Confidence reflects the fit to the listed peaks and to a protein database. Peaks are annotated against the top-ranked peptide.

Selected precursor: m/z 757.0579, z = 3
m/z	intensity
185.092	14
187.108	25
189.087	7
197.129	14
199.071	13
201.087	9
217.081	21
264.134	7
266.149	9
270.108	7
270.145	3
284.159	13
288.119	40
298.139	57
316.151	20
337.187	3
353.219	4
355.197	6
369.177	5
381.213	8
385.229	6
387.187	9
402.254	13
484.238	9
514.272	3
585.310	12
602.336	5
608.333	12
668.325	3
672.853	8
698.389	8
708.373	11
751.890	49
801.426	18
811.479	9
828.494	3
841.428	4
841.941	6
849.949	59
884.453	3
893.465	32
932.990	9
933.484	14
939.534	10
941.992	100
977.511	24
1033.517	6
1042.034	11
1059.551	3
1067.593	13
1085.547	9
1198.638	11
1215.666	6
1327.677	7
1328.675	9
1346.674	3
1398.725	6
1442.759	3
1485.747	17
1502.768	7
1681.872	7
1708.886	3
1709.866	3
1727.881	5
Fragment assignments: 185.092 = internal PS, 187.108 = b2, 189.087 = internal SE-CO, 197.129 = internal PV, 199.071 = internal SE-H2O, 201.087 = internal EA, 217.081 = internal SE, 266.149 = y4++, 270.108 = internal SEA-H2O, 284.159 = internal SPV, 288.119 = internal SEA, 298.139 = b3-H2O, 316.151 = b3, 355.197 = internal PVSA, 369.177 = b4-H2O, 381.213 = internal PSPV, 385.229 = y3-NH3, 387.187 = b4, 402.254 = y3, 484.238 = b5, 514.272 = y4-NH3, 585.310 = y5-NH3, 602.336 = y5, 608.333 = y10++, 668.325 = b7, 672.853 = y11++, 698.389 = y6-NH3, 708.373 = y12++, 751.890 = y13++, 801.426 = y14++, 811.479 = y7-NH3, 828.494 = y7, 841.428 = y15-NH3++, 849.949 = y15++, 884.453 = y16-H2O++, 893.465 = y16++, 932.990 = y17-H2O++, 933.484 = y17-NH3++, 939.534 = y8-NH3, 941.992 = y17++, 977.511 = y18++, 1033.517 = y19-NH3++, 1042.034 = y19++, 1067.593 = y9-NH3, 1085.547 = y20++, 1198.638 = y10-NH3, 1215.666 = y10, 1327.677 = y11-NH3, 1328.675 = y11-NH3 isotope, 1398.725 = y12-NH3, 1485.747 = y13-NH3, 1502.768 = y13, 1681.872 = y15-NH3
Ranked matches: {"VSEAPSPVSAEMQQLLAEARR": "99%"}
Mods: none; Elemental formula: C95H161N29O33S; Error: -0.6 ppm; Intensity explained: 95%; Bonds covered: 15 of 20; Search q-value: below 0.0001; Protein: Soluble NSF attachment protein, SNAP family protein (LMXM_02_0310, E9AJJ4); Measured neutral mass: 2268.152 Da

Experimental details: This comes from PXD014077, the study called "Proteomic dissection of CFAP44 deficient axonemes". Taxonomy: Leishmania mexicana MHOM/GT/2001/U1103. Peptides were produced with trypsin as the protease. How were the spectra acquired? On Q Exactive, using HCD.